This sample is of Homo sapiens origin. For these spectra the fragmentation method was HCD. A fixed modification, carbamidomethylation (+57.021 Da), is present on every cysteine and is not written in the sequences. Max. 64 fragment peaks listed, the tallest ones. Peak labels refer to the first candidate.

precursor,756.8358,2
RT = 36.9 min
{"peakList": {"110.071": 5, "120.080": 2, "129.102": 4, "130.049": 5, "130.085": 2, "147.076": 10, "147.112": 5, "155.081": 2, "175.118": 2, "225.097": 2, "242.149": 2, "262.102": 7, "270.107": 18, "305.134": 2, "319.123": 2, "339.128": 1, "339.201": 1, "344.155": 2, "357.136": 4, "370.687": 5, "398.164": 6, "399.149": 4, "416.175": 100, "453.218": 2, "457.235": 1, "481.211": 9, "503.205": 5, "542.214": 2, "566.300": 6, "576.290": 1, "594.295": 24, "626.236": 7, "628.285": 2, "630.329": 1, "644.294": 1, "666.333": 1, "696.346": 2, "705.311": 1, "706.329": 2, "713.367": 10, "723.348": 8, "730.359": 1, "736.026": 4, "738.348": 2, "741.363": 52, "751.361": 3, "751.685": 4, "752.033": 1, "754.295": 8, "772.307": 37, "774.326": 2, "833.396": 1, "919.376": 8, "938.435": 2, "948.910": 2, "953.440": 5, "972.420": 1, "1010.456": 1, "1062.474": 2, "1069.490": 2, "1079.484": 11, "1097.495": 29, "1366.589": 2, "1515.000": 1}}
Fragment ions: 416.175 (y4); 741.363 (b6); 772.307 (y8); 1097.495 (b10); 594.295 (b5); 270.107 (int PDG); 1079.484 (b10-H2O); 147.076 (y1); 713.367 (a6); 481.211 (b4); 754.295 (y8-H2O); 723.348 (b6-H2O); 919.376 (y9); 262.102 (y2); 398.164 (y4-H2O); 566.300 (a5); 953.440 (b8); 503.205 (y5); 110.071 (Imm-H); 130.049 (y1-NH3); 357.136 (int PDGS); 399.149 (y4-NH3); 225.097 (b2); 120.080 (Imm-F); 319.123 (y3); 344.155 (int SQQ); 155.081 (int PG); 1366.589 (b13); 542.214 (y6-H2O); 453.218 (a4); 242.149 (int QL); 457.235 (int SQQL); 1010.456 (b9); 576.290 (b5-H2O)
Top hit: HSQQLFPDGSPGDQ
ID confidence: confident
Modified residues: none
Elemental formula: C64H93N19O24
Monoisotopic mass: 1511.6641 Da
Explained intensity: 85%
Cleavages seen: 10 of 13
Measured neutral mass: 1511.657 Da
Residues the ladder does not order: H1-S2, P7-D8